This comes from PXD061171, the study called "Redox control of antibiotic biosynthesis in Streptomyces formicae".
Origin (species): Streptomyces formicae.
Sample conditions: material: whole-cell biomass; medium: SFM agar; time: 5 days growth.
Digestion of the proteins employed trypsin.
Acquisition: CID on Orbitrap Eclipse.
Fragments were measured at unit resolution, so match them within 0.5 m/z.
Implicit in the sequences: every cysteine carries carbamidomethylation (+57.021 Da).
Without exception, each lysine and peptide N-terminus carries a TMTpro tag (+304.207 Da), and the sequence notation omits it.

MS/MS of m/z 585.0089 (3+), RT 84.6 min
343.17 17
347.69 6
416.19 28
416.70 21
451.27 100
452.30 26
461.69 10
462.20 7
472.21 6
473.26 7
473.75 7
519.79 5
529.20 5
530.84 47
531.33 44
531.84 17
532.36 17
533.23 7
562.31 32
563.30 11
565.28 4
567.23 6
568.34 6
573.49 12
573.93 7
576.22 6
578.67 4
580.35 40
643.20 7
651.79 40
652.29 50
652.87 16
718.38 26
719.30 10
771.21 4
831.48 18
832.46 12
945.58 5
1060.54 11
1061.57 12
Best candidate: NIWINDLEK
Est. probability: 99%
Modifications: only the fixed ones | Elemental formula: C68[13C]14H131N15[15N]4O22 | Calculated monoisotopic mass: 1752.0067 Da | Precursor error: -1.1 ppm | Intensity explained: 59% | Bonds covered: 6 of 8 | From protein: 5-methyltetrahydropteroyltriglutamate--homocysteine methyltransferase (metE, A0A291QLD3) | Residues: 306-314 | Taxon: Streptomyces formicae | Order not shown by the fragments: N1-W3
Peak annotations:
343.17 17 unknown
347.69 6 unknown
416.19 28 b4++
416.70 21 unknown
451.27 100 y1
452.30 26 y1 13C
461.69 10 y5++
462.20 7 unknown
472.21 6 unknown
473.26 7 b5++
473.75 7 unknown
519.79 5 unknown
529.20 5 unknown
530.84 47 b6++
531.33 44 unknown
531.84 17 unknown
532.36 17 unknown
533.23 7 unknown
562.31 32 y2-H2O
563.30 11 unknown
565.28 4 unknown
567.23 6 unknown
568.34 6 unknown
573.49 12 unknown
573.93 7 unknown
576.22 6 unknown
578.67 4 unknown
580.35 40 y2
643.20 7 unknown
651.79 40 unknown
652.29 50 b8++
652.87 16 unknown
718.38 26 b3
719.30 10 b3 13C
771.21 4 unknown
831.48 18 b4
832.46 12 b4 13C
945.58 5 b5
1060.54 11 b6
1061.57 12 unknown